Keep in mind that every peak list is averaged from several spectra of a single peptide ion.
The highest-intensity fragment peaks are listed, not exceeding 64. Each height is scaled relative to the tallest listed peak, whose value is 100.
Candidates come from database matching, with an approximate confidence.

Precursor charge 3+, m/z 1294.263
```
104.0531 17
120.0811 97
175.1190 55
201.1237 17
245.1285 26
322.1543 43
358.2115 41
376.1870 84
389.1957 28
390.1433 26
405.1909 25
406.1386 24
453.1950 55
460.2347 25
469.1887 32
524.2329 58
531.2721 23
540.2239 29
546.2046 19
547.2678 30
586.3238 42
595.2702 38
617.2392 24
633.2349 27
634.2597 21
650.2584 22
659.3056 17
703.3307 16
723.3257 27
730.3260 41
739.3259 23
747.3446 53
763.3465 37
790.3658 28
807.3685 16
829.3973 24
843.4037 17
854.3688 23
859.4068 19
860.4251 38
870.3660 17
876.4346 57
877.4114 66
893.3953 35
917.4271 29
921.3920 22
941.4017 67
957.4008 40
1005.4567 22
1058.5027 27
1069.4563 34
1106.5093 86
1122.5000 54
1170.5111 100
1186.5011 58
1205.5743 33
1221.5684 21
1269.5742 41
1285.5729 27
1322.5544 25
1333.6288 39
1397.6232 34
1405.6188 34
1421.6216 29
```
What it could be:
1. SGM[Oxidation]NPFLLDSEDVFIDLLTDSGTGAVTQSMQAAMM[Oxidation]R: 85%
2. SGM[Oxidation]NPFLLDSEDVFIDLLTDSGTGAVTQSMQAAM[Oxidation]MR: 15%
The site of the modification is ambiguous.
Modified residues: oxidation on M3 and oxidation on M35 | Molecular formula: C163H262N42O59S4 | Order taken from the database: S1-N4, P5-F6, D9-D12, F14-T23, G24-A25
Ions assigned (first sequence):
104.0531 → imm. M
120.0811 → imm. F
175.1190 → y1
201.1237 → internal-VT
245.1285 → internal-PF
322.1543 → y2
358.2115 → internal-PFL
376.1870 → internal-FID
389.1957 → y3-CH4SO
406.1386 → b4
453.1950 → y3
460.2347 → y4-CH4SO
524.2329 → y4
531.2721 → y5-CH4SO
586.3238 → internal-PFLLD
595.2702 → y5
633.2349 → b6-NH3
650.2584 → b6
723.3257 → y6
763.3465 → b7
790.3658 → y7-CH4SO
854.3688 → y7
859.4068 → b8-NH3
876.4346 → b8
877.4114 → y8-CH4SO
921.3920 → y18-NH3 2+
941.4017 → y8
1005.4567 → y9-CH4SO
1069.4563 → y9
1106.5093 → y10-CH4SO
1170.5111 → y10
1205.5743 → y11-CH4SO
1221.5684 → y23-H2O 2+
1269.5742 → y11
1322.5544 → b12
1333.6288 → y13-CH4SO
1397.6232 → y13
1421.6216 → b13

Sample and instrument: Sample organism: Escherichia coli. The spectra were recorded with HCD fragmentation.